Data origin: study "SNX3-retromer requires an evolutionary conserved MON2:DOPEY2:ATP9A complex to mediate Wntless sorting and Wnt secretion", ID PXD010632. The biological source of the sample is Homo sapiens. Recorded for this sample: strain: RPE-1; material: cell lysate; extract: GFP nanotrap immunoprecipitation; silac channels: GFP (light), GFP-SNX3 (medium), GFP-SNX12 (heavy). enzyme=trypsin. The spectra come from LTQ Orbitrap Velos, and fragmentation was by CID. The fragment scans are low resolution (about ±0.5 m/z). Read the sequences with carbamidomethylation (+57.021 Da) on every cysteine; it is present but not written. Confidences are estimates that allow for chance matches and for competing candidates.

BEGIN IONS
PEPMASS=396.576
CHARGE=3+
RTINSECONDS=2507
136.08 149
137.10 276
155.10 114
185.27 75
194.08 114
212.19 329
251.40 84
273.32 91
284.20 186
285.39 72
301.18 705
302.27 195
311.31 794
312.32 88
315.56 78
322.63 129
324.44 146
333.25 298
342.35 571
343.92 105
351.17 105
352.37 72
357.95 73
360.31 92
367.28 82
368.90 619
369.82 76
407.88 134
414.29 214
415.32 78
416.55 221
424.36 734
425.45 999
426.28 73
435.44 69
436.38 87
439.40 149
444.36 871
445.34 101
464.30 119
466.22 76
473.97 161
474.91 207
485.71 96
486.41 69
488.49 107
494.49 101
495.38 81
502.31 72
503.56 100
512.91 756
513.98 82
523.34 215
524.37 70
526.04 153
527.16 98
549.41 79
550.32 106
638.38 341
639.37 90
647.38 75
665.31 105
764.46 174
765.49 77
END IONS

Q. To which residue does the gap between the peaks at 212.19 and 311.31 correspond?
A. Peak-to-peak difference 99.12; matches valine (V), residue mass 99.07.

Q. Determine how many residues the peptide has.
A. A total of 10 residues.

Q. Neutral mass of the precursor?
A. It comes to 1186.706 Da, via (m/z − 1.00728) × 3.

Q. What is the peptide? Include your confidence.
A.
1. YHLK[Label:13C(6)15N(2)]DVIVGK[Label:13C(6)15N(2)]	confident, 99%

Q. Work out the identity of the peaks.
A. y8++ 444.36, y3 311.31, y9++ 512.91, y4 424.36, b2 301.18, y9+++ 342.35, y6 638.38, y2 212.19, b5++ 333.25, y5 523.34, b3 414.29, b6 764.46, b7++ 439.40, imm. Y 136.08, y1 155.10, b4 550.32, b5 665.31, y6 iso1 639.37, b3 iso1 415.32, b6 iso1 765.49, b5-H2O 647.38, y5 iso1 524.37, y8-H2O++ 435.44

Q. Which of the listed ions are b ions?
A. b2, b3, b4, b5, b6 and b7.

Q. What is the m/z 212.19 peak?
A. The ion at m/z 212.19 is y2, corresponding to the last 2 residues (GK), charge 1+.

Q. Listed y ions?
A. y1, y2, y3, y4, y5, y6, y8 and y9.

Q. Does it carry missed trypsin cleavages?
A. Count: 0.